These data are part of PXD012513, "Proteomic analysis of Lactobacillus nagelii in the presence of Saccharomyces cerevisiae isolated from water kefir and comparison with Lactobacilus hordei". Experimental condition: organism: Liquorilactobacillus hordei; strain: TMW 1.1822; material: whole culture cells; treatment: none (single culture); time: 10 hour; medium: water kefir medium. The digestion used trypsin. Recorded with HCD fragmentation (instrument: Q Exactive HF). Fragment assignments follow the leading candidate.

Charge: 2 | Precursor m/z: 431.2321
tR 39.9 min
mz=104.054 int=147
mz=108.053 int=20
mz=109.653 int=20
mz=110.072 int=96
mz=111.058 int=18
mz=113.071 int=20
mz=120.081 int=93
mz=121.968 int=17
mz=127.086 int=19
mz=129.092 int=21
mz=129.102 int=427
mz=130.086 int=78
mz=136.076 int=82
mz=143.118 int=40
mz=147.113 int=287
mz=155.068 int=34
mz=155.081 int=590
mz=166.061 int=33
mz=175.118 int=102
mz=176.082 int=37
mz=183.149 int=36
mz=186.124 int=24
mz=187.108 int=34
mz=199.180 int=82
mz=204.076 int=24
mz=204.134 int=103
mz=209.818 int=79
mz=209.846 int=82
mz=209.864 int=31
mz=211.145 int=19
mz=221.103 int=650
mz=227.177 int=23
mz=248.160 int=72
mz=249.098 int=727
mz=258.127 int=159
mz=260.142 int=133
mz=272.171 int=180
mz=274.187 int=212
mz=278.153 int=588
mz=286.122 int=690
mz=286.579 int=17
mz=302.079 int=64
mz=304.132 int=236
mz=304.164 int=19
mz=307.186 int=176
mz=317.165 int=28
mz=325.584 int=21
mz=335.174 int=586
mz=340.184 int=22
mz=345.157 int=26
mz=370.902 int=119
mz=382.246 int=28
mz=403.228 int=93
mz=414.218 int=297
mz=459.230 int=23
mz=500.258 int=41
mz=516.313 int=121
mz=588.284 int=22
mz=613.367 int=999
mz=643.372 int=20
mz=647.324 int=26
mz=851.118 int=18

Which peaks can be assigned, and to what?
175.118 -> y1 +R, 274.187 -> y2 +V, 403.228 -> y3 +E, 516.313 -> y4 +L, 613.367 -> y5 +P, 307.186 -> y5++, 249.098 -> b2 +[Gln->pyro-Glu]-QH, 459.230 -> b4 +PL, 588.284 -> b5 +E, 335.174 -> b6-H2O++, 221.103 -> a2, 183.149 -> int PL-CO, 211.145 -> int PL, 340.184 -> int PLE, 110.072 -> imm(H)

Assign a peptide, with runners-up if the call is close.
{"[Gln->pyro-Glu]-QHPLEVR": "99%"}

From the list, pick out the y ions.
y1, y2, y3, y4 and y5.

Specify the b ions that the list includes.
b2, b4 and b5.

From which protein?
Phosphosugar isomerase (BSQ50_11575, A0A3Q8CI18, Liquorilactobacillus nagelii), residues 295 to 301.

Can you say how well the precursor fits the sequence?
-0.9 ppm, based on a calculated m/z of 431.2325.